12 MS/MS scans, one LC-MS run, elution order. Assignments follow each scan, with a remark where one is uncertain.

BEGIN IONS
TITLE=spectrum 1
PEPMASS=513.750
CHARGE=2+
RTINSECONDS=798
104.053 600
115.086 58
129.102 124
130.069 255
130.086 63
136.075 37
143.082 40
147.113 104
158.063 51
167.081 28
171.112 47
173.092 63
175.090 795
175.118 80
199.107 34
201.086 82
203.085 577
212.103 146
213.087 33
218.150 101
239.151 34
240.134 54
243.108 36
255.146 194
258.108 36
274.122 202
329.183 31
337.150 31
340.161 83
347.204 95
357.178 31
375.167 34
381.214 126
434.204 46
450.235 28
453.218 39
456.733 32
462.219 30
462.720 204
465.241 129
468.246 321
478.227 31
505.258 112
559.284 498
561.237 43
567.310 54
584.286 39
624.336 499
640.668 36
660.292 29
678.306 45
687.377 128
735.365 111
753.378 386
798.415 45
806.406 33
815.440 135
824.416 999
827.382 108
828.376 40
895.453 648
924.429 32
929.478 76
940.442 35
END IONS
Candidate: MAAEGVSYAK (confidence 0.99)
Modified residues: none; Matched intensity: 66%; Bond coverage: 9 of 9; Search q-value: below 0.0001; Precursor neutral mass: 1025.485 Da
Assigned peaks: 104.053 is Imm-M, 115.086 is AA-CO internal, 129.102 is y1-H2O, 130.086 is y1-NH3, 136.075 is Imm-Y, 143.082 is AA internal, 147.113 is y1, 173.092 is AE-CO internal, 175.090 is a2, 201.086 is AE internal, 203.085 is b2, 218.150 is y2, 258.108 is AEG internal, 274.122 is b3, 357.178 is AEGV internal, 381.214 is y3, 450.235 is y4-H2O, 468.246 is y4, 567.310 is y5, 624.336 is y6, 735.365 is y7-H2O, 753.378 is y7, 806.406 is y8-H2O, 824.416 is y8, 895.453 is y9

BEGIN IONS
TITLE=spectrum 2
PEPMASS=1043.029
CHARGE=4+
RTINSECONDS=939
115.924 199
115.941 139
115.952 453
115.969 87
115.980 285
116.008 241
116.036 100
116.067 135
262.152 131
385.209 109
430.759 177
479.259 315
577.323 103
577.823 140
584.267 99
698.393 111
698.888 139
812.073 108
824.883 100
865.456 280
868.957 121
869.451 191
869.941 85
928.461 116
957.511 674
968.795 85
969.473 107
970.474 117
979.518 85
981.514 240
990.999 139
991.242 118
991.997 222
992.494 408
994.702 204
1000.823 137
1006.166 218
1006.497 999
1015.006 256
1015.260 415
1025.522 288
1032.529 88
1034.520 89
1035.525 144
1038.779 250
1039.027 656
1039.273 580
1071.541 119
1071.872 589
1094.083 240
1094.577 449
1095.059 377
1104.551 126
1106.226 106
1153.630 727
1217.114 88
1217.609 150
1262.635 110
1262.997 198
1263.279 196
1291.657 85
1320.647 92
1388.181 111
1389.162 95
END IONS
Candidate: LPSSPEKDRLPETSGMEKPQPQPEDNKPVPAAAQKESR (confidence 0.60)
Precursor neutral mass: 4168.087 Da
Assigned peaks: 262.152 is y2, 385.209 is b4, 479.259 is y9^2, 577.323 is y11^2, 577.823 is y11^2 isotope, 584.267 is PEDNK internal, 698.393 is y13^2, 698.888 is y13^2 isotope, 868.957 is y16^2, 869.451 is y16^2 isotope, 957.511 is y9, 981.514 is y18^2, 991.997 is b18^2, 992.494 is b18^2 isotope, 1006.166 is b27^3, 1038.779 is p-NH3^4, 1039.027 is p-NH3^4 isotope, 1039.273 is p-NH3^4 2nd isotope, 1071.541 is b29^3, 1094.083 is y20^2, 1094.577 is y20^2 isotope, 1104.551 is b20^2, 1153.630 is y11, 1217.114 is b22^2, 1217.609 is b34^3

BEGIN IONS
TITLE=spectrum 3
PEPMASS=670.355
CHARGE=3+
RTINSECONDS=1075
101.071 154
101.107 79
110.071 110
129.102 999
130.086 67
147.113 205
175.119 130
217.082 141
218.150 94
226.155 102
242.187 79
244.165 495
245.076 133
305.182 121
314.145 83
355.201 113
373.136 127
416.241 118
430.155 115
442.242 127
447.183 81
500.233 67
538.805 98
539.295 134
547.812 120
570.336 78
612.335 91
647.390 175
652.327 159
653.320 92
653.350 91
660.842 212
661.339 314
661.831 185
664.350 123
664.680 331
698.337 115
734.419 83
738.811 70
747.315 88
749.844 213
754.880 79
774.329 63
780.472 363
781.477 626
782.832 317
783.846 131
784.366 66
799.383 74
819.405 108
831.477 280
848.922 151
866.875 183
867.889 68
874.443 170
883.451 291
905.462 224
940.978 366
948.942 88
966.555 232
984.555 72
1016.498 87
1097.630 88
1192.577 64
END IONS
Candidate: KALNFYRDDSNALKEPK (confidence 0.90)
Modified residues: none; Matched intensity: 37%; Bond coverage: 7 of 16; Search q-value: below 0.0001; Precursor neutral mass: 2008.043 Da
Assigned peaks: 101.107 is a1, 129.102 is y1-H2O, 130.086 is y1-NH3, 147.113 is y1, 226.155 is y2-H2O, 244.165 is y2, 355.201 is y3-H2O, 664.350 is p-H2O^3, 664.680 is p-NH3^3, 698.337 is b12^2, 754.880 is b13^2, 848.922 is y14^2, 874.443 is b15-H2O^2, 883.451 is b15^2, 905.462 is y15^2, 940.978 is y16^2, 1192.577 is b10-H2O

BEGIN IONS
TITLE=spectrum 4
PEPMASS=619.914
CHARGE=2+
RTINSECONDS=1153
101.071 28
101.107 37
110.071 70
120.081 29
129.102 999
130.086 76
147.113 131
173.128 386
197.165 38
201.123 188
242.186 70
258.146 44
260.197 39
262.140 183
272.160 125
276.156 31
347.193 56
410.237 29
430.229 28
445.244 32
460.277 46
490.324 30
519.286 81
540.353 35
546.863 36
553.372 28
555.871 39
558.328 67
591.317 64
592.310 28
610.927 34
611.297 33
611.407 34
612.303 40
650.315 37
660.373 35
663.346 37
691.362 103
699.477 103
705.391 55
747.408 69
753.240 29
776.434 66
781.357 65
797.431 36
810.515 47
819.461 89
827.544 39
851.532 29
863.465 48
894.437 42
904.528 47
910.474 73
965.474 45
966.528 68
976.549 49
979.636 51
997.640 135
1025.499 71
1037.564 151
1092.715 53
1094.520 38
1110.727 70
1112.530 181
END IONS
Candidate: KLGIQPTKLLK (confidence 0.99)
Modified residues: none; Matched intensity: 40%; Bond coverage: 6 of 10; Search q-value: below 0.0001; Precursor neutral mass: 1237.813 Da
Assigned peaks: 101.071 is Imm-Q, 101.107 is a1, 129.102 is y1-H2O, 130.086 is y1-NH3, 147.113 is y1, 242.186 is b2, 260.197 is y2, 490.324 is b9^2, 540.353 is b5, 546.863 is b10^2, 555.871 is y10^2, 611.407 is p-NH3^2, 699.477 is y6, 810.515 is y7-NH3, 827.544 is y7, 979.636 is b9, 997.640 is y9, 1092.715 is b10, 1110.727 is y10
Probably mixed in: KSDYGVMLAEK, charge 2, m/z 620.82; its peaks: 276.156 is y2, 347.193 is y3, 460.277 is y4, 591.317 is y5, 650.315 is b6, 747.408 is y7, 781.357 is b7, 894.437 is b8, 910.474 is y8, 965.474 is b9, 1025.499 is y9, 1094.520 is b10, 1112.530 is y10

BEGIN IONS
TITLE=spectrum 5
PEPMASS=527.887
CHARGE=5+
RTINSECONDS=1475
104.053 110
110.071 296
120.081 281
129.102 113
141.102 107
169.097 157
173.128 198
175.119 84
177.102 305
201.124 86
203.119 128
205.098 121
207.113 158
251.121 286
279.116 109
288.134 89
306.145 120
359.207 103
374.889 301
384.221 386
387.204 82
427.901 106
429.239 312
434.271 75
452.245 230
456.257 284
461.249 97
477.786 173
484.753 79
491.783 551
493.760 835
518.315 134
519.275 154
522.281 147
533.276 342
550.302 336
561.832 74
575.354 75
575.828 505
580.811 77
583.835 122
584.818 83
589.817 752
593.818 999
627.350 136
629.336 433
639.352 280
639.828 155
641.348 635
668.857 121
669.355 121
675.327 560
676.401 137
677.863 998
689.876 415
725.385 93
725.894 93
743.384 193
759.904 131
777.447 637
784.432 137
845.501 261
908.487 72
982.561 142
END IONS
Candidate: DHRPLLLHPAMPASIEINNRGQR (confidence 0.98)
Modified residues: none; Matched intensity: 57%; Bond coverage: 12 of 22; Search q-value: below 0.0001; Precursor neutral mass: 2634.399 Da
Assigned peaks: 104.053 is Imm-M, 110.071 is Imm-H, 141.102 is PA-CO internal, 169.097 is PA internal, 173.128 is SI-CO internal, 175.119 is y1, 201.124 is SI internal, 207.113 is b5^3, 384.221 is b10^3, 427.901 is b11^3, 429.239 is y7^2, 452.245 is y12^3, 484.753 is y8-H2O^2, 491.783 is b8^2, 493.760 is y8^2, 550.302 is y9^2, 575.828 is b10^2, 584.818 is y10-H2O^2, 593.818 is y10^2, 629.336 is y11^2, 641.348 is b11^2, 668.857 is y12-H2O^2, 669.355 is b18^3, 677.863 is y12^2, 689.876 is b12^2, 743.384 is y13^2, 759.904 is b14-H2O^2, 845.501 is b7, 982.561 is b8
Probably mixed in: GFTVIGSHSQLPSPR, charge 3, m/z 528.28; its peaks: 205.098 is b2, 306.145 is b3, 359.207 is y3, 456.257 is y4, 784.432 is y7

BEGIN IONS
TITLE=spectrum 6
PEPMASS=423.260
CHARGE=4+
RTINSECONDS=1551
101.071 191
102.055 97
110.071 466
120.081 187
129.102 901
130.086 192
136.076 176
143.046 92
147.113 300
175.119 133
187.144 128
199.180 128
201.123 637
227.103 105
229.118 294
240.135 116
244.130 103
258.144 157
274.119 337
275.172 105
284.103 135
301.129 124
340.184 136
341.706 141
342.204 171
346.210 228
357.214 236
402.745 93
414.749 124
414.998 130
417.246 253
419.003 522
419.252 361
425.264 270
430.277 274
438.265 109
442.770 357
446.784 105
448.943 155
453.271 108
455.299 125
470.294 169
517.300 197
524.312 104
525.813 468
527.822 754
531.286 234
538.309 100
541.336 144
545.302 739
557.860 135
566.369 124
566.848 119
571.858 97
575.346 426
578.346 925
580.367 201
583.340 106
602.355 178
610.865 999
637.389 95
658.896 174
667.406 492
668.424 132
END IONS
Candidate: KDLLAVLRLHNAAQK (confidence 0.99)
Modified residues: none; Matched intensity: 63%; Bond coverage: 11 of 14; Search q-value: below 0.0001; Precursor neutral mass: 1689.011 Da
Assigned peaks: 101.071 is Imm-Q, 110.071 is Imm-H, 129.102 is y1-H2O, 130.086 is y1-NH3, 147.113 is y1, 201.123 is DL-CO internal, 227.103 is b2-NH3, 229.118 is DL internal, 244.130 is b2, 258.144 is y2-NH3, 275.172 is y2, 340.184 is b3-NH3, 342.204 is DLL internal, 346.210 is y3, 357.214 is b3, 417.246 is y4, 419.003 is p-NH3^4, 419.252 is p-NH3^4 isotope, 425.264 is b11^3, 446.784 is b8-NH3^2, 448.943 is b12^3, 453.271 is b4-NH3, 455.299 is b8^2, 470.294 is b4, 517.300 is y9-NH3^2, 524.312 is b5-NH3, 525.813 is y9^2, 531.286 is y5, 541.336 is b5, 571.858 is b10-NH3^2, 575.346 is y10^2, 580.367 is b10^2, 602.355 is y11-NH3^2, 610.865 is y11^2, 637.389 is b11^2, 658.896 is y12-NH3^2, 667.406 is y12^2

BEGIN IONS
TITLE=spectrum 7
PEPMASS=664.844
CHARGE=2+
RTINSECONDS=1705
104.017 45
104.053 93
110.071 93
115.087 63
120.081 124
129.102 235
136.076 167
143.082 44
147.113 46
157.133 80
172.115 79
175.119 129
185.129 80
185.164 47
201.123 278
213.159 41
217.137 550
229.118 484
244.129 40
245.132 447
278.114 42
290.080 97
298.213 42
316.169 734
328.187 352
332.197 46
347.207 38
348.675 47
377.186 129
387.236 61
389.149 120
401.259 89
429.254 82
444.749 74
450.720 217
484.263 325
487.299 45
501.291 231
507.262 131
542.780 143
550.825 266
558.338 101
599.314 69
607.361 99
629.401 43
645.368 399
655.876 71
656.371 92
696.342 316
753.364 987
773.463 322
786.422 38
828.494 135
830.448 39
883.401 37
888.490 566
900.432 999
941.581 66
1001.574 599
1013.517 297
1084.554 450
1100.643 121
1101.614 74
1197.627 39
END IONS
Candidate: MLALFGPDHATR (confidence 0.99)
Modified residues: none; Matched intensity: 54%; Bond coverage: 9 of 11; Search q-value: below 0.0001; Precursor neutral mass: 1327.673 Da
Assigned peaks: 104.053 is Imm-M, 110.071 is Imm-H, 120.081 is Imm-F, 157.133 is LA-CO internal, 175.119 is y1, 185.129 is LA internal, 217.137 is a2, 245.132 is b2, 298.213 is LAL internal, 316.169 is b3, 332.197 is ALF internal, 347.207 is y3, 348.675 is y6^2, 377.186 is y7^2, 401.259 is a4, 429.254 is b4, 450.720 is y8^2, 484.263 is y4, 507.262 is y9^2, 542.780 is y10^2, 696.342 is y6, 753.364 is y7, 883.401 is y8-NH3, 900.432 is y8, 1013.517 is y9, 1084.554 is y10, 1197.627 is y11

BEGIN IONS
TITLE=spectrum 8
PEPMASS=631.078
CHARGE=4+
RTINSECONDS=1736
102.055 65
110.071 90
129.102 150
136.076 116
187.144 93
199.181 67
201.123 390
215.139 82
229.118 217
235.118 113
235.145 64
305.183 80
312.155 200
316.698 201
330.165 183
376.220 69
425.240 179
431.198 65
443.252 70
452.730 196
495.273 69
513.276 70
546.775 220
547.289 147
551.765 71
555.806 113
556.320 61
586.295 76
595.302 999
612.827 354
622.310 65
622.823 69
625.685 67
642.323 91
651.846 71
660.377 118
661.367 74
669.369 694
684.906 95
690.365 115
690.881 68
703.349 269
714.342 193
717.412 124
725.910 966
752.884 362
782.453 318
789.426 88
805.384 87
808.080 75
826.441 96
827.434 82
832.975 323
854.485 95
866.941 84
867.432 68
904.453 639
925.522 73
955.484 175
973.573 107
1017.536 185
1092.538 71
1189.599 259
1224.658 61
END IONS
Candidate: VYRQLEDIVCIPHEEAIHASAK (confidence 0.99)
Modified residues: none; Matched intensity: 49%; Bond coverage: 14 of 21; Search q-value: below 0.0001; Precursor neutral mass: 2520.283 Da
Assigned peaks: 102.055 is Imm-E, 110.071 is Imm-H, 129.102 is y1-H2O, 136.076 is Imm-Y, 201.123 is y2-NH3, 229.118 is DI internal, 235.118 is PH internal, 235.145 is a2, 305.183 is y3, 376.220 is y4, 431.198 is DIVC internal, 452.730 is b7^2, 495.273 is y5-H2O, 513.276 is y5, 546.775 is y10^2, 586.295 is y11-H2O^2, 595.302 is y11^2, 651.846 is y12^2, 660.377 is b5, 703.349 is y13^2, 752.884 is y14^2, 789.426 is b6, 808.080 is y21^3, 826.441 is y8, 866.941 is y16^2, 904.453 is b7, 955.484 is y9, 1017.536 is b8, 1092.538 is y10, 1189.599 is y11

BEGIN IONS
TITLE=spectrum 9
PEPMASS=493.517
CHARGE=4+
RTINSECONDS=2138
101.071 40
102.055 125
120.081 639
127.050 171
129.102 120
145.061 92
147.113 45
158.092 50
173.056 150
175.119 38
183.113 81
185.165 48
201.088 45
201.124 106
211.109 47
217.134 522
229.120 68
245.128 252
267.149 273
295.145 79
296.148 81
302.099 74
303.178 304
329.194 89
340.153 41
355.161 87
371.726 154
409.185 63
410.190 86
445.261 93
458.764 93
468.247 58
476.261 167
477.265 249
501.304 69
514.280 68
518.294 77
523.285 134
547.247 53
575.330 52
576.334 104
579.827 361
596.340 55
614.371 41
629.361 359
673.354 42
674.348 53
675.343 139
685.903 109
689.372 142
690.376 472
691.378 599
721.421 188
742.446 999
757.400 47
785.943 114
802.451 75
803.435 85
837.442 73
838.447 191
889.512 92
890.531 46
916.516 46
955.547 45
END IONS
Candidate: GDEVEAIVLEIKKEDQR (confidence 0.99)
Modified residues: none; Matched intensity: 27%; Bond coverage: 14 of 16; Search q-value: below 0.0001; Precursor neutral mass: 1970.039 Da
Assigned peaks: 101.071 is Imm-Q, 102.055 is Imm-E, 145.061 is a2, 158.092 is y1-NH3, 173.056 is b2, 175.119 is y1, 302.099 is b3, 303.178 is y2, 458.764 is y7^2, 514.280 is y8-H2O^2, 523.285 is y8^2, 547.247 is y4, 579.827 is y9^2, 629.361 is y10^2, 675.343 is y5, 685.903 is y11^2, 721.421 is y12^2, 785.943 is y13^2, 803.435 is y6, 916.516 is y7
Probably mixed in: FFNVFGPR, charge 2, m/z 492.26; its peaks: 295.145 is b2, 329.194 is y3, 409.185 is b3, 476.261 is y4, 575.330 is y5, 689.372 is y6

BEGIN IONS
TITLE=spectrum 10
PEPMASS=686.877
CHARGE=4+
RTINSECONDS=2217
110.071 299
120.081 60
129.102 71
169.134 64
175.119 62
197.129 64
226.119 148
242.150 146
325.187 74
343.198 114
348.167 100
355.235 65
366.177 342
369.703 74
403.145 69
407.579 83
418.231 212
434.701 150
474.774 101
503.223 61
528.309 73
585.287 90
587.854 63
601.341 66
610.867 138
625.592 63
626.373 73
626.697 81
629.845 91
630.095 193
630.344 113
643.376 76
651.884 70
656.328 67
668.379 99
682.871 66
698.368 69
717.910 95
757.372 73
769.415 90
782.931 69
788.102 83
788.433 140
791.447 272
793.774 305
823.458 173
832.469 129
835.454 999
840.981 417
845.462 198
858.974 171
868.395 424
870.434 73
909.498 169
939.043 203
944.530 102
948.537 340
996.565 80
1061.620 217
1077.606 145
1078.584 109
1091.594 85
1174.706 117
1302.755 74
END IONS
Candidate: DIHPQYNPVVFVDITTGRRFITR (confidence 0.90)
Modified residues: none; Matched intensity: 40%; Bond coverage: 9 of 22; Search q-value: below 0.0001; Precursor neutral mass: 2743.479 Da
Assigned peaks: 110.071 is Imm-H, 120.081 is Imm-F, 175.119 is y1, 348.167 is b3-H2O, 366.177 is b3, 407.579 is y10^3, 434.701 is b7^2, 503.223 is PQYN internal, 610.867 is y10^2, 629.845 is y21^4, 630.095 is y21^4 isotope, 630.344 is y21^4 2nd isotope, 668.379 is y11^2, 717.910 is y12^2, 782.931 is y13-NH3^2, 791.447 is y13^2, 793.774 is y20^3, 832.469 is y14-NH3^2, 840.981 is y14^2, 868.395 is b7, 939.043 is y16^2

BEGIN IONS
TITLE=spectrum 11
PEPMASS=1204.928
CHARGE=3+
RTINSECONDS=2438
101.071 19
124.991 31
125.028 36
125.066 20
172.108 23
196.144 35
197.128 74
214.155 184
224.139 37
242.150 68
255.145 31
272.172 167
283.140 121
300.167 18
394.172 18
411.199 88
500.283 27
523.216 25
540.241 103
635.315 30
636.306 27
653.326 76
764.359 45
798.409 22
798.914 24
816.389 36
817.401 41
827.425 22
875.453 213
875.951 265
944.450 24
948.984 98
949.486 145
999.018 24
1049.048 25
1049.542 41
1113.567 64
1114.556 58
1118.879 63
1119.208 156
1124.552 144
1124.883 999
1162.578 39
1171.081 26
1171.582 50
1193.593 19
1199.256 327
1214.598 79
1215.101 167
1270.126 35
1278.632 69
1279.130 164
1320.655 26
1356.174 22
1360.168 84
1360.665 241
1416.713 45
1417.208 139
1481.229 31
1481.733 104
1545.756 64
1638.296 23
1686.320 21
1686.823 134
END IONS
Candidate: QLPGQQELYQSDETVFPGPPRWLESTEVEPR (confidence 0.99)
Modified residues: none; Matched intensity: 65%; Bond coverage: 15 of 30; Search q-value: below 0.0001; Precursor neutral mass: 3611.762 Da
Assigned peaks: 101.071 is a1, 214.155 is a2, 224.139 is b2-H2O, 242.150 is b2, 255.145 is y2-NH3, 272.172 is y2, 283.140 is PGQ internal, 411.199 is PGQQ internal, 500.283 is y4, 540.241 is PGQQE internal, 635.315 is b6-NH3, 653.326 is PGQQEL internal, 764.359 is b7-NH3, 798.409 is y13^2, 798.914 is y13^2 isotope, 817.401 is y7, 875.453 is y15^2, 875.951 is y15^2 isotope, 948.984 is y16^2, 949.486 is y16^2 isotope, 1049.048 is y18^2, 1049.542 is y18^2 isotope, 1113.567 is y19^2, 1124.552 is y29^3, 1162.578 is y20-NH3^2, 1171.081 is y20^2, 1171.582 is y20^2 isotope, 1199.256 is p-NH3^3, 1214.598 is y21^2, 1215.101 is y21^2 isotope, 1270.126 is y22-NH3^2, 1278.632 is y22^2, 1279.130 is y22^2 isotope, 1360.168 is y23^2, 1360.665 is y23^2 isotope, 1416.713 is y24^2, 1417.208 is y24^2 isotope, 1481.229 is y25^2, 1481.733 is y12-NH3, 1686.320 is y29^2

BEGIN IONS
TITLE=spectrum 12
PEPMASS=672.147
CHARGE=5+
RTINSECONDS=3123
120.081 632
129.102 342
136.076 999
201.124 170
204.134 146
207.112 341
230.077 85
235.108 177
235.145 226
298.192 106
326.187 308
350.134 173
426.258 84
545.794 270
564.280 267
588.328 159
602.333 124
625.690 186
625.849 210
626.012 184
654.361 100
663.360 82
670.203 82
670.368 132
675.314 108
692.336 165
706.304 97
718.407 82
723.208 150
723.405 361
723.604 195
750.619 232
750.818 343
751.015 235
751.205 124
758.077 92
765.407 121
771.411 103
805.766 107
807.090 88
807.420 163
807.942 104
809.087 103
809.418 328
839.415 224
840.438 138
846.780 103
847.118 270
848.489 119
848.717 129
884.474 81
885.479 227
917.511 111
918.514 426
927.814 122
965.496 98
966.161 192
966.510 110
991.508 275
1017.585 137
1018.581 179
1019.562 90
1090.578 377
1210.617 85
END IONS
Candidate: YADLNELLDAVKKDNGGRLADFVFQCTGVGK (confidence 0.90)
Modified residues: none; Matched intensity: 39%; Bond coverage: 12 of 30; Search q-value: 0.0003; Precursor neutral mass: 3355.699 Da
Assigned peaks: 120.081 is Imm-F, 129.102 is y1-H2O, 136.076 is Imm-Y, 204.134 is y2, 207.112 is a2, 235.108 is b2, 350.134 is b3, 564.280 is y6, 675.314 is y7-NH3, 692.336 is y7, 706.304 is b6, 807.090 is b22^3, 807.420 is b22^3 isotope, 809.087 is y23^3, 839.415 is y8, 846.780 is y24^3, 847.118 is y24^3 isotope, 884.474 is y25^3, 965.496 is y27^3, 966.161 is b26^3

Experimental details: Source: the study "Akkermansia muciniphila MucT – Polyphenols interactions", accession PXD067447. The sample was taken from Akkermansia muciniphila ATCC BAA-835. Experimental condition: strain: MucT (ATCC BAA-835); material: cells; medium: basal medium; treatment: vehicle control; time: 21 h. Cleavage enzyme: trypsin. Fragmentation by HCD; spectra measured on Orbitrap Exploris 480.